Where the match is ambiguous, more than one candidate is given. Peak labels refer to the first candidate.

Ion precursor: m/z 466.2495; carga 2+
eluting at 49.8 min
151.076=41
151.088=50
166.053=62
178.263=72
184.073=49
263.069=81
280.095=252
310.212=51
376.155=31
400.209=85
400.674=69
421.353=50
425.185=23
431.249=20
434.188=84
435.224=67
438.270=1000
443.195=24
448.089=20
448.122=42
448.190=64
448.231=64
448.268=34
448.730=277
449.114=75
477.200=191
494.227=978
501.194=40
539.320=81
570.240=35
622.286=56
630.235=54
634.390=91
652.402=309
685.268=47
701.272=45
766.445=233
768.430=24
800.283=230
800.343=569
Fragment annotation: y1 at 166.05, y2-NH3 at 263.07, y2 at 280.10, b3 at 310.21, y3-NH3 at 376.16, b5 at 438.27, y4-NH3 at 477.20, y4 at 494.23, b6 at 539.32, y6 at 622.29, b7-H2O at 634.39, b7 at 652.40, b8 at 766.45
Proposed sequence: LPVGATINM[Oxidation]
Match confidence: very high, 99%
Also possible: n/a
Precursor error: -0.0 ppm; Matched intensity: 60%; Cleavages seen: 5 of 8; Order taken from the database: L1-V3, G4-A5
Probable second peptide in the scan: DAQADEAVL [z=2] - y4 at 431.25, b5 at 501.19, b6 at 630.24, b7 at 701.27, b8 at 800.34

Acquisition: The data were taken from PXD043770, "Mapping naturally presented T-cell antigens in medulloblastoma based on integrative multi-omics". Source organism: Homo sapiens. Experimental condition: material: brain tumor tissue; clinical group: medulloblastoma; extract: HLA class I immunoprecipitation (W6/32). Was there a digestion step? No, the peptides were measured without protease treatment. Spectra were acquired by CID fragmentation; the instrument was Orbitrap Fusion Lumos.